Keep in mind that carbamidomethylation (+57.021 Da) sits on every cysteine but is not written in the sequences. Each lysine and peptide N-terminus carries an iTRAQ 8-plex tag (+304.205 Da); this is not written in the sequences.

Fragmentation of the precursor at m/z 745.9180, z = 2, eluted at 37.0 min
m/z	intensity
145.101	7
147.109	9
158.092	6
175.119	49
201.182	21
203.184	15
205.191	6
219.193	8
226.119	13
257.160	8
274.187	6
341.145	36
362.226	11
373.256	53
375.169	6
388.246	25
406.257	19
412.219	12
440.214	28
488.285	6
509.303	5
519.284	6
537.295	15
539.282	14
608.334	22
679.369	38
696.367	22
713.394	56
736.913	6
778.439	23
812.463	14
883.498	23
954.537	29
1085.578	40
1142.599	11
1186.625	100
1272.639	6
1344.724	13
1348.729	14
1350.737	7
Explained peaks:
158.092 y1-NH3
175.119 y1
226.119 internal PQ
257.160 y2-NH3
274.187 y2
341.145 internal PQD
373.256 y3
406.257 b1
440.214 internal VPQD
488.285 y4
509.303 a2
539.282 internal PQDVV
608.334 b3
679.369 b4
696.367 y6-NH3
713.394 y6
736.913 precursor-H2O++
778.439 b5
812.463 y7
883.498 y8
954.537 y9
1085.578 y10
Best hit: TMAAVPQDVVR, 99%
Elemental formula: C57[13C]7H111N18[15N]O19S | Precursor error: -1.0 ppm | Matched intensity: 64% | Bonds covered: 9 of 10 | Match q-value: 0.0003 | Observed mass: 1489.821 Da

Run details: Species sampled: Capra hircus. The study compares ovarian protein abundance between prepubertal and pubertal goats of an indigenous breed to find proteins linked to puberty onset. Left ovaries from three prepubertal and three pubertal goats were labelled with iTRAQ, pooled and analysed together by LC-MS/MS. Conditions of this sample: strain: Anhui white goat; material: ovary; itraq mix: prepubertal and pubertal ovaries. Proteolytic enzyme: trypsin. Acquisition was done on Q Exactive HF.